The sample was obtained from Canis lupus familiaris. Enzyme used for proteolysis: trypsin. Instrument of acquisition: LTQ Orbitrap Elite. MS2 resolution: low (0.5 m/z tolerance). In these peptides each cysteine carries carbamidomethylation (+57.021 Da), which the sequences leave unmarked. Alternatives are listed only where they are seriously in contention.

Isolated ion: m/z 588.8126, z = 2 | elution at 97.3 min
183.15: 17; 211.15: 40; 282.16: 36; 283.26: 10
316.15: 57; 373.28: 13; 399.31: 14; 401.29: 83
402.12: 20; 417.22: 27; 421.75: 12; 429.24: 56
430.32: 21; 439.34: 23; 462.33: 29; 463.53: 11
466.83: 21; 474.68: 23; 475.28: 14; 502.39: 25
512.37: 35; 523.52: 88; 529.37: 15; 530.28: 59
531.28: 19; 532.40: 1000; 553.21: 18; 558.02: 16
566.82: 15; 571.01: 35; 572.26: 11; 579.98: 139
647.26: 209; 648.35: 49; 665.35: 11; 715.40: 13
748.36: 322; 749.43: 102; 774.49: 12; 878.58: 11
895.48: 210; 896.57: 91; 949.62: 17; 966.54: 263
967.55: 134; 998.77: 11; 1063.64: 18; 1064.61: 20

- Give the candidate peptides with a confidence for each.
  LPAFTGQWTR
Posterior probability: 99%

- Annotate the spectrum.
  b2	211.15
b3	282.16
a4	401.29
b4	429.24
b4 M+1	430.32
y7-H2O++	439.34
y3	462.33
a5	502.39
b5-H2O	512.37
y9-H2O++	523.52
b5	530.28
b5 M+1	531.28
y9++	532.40
precursor-H2O++	579.98
y5	647.26
y5 M+1	648.35
b7	715.40
y6	748.36
y6 M+1	749.43
y7	895.48
y7 M+1	896.57
y8	966.54
y8 M+1	967.55

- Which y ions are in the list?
  y3, y5, y6, y7, y8 and y9.

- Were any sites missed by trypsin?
  Missed cleavages: none.

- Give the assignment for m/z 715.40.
  The ion b7 gives the peak at m/z 715.40; it corresponds to the first 7 residues (LPAFTGQ), charge 1+.

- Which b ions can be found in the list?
  b2, b3, b4, b5 and b7.